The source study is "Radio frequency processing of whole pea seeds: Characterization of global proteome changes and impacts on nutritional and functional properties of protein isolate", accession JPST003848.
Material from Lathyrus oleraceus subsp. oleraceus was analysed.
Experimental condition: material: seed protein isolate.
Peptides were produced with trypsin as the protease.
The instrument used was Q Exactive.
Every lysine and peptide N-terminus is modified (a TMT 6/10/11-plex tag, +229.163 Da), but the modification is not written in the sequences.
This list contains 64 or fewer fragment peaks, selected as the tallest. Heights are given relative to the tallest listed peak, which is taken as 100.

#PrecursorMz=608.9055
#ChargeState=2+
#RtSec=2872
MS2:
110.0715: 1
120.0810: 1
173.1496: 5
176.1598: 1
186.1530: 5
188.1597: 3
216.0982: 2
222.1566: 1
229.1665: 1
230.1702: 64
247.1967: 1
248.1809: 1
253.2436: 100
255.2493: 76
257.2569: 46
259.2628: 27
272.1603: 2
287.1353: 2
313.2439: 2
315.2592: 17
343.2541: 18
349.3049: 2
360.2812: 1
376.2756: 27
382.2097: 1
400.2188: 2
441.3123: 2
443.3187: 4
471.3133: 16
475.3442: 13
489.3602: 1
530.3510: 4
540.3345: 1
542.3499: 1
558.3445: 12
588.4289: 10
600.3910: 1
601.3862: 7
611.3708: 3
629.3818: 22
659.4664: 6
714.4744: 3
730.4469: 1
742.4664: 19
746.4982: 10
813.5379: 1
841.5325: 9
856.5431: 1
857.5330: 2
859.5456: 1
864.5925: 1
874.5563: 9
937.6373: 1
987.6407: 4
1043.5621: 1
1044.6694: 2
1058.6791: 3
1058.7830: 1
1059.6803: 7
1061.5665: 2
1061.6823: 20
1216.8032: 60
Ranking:
1. LQSALVK | almost certain, 99%
PTMs: only the fixed ones | Molecular formula: C50[13C]8H103N11[15N]2O14 | Calculated mass: 1215.7957 Da | Mass error: +0.7 ppm | Backbone bonds with an ion: 6 of 6 | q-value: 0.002 | Order not shown by the fragments: none
Annotation: cleaved tag at 230.1702 | SAL internal at 272.1603 | QSA internal at 287.1353 | a1 at 315.2592 | b1 at 343.2541 | y1 at 376.2756 | QSAL internal at 400.2188 | a2 at 443.3187 | b2 at 471.3133 | y2 at 475.3442 | a3 at 530.3510 | b3-H2O at 540.3345 | b3 at 558.3445 | y3 at 588.4289 | p-NH3++ at 600.3910 | a4 at 601.3862 | b4-H2O at 611.3708 | b4 at 629.3818 | y4 at 659.4664 | a5 at 714.4744 | b5 at 742.4664 | y5 at 746.4982 | a6 at 813.5379 | b6 at 841.5325 | y6-H2O at 856.5431 | y6-NH3 at 857.5330 | y6 at 874.5563 | p at 1216.8032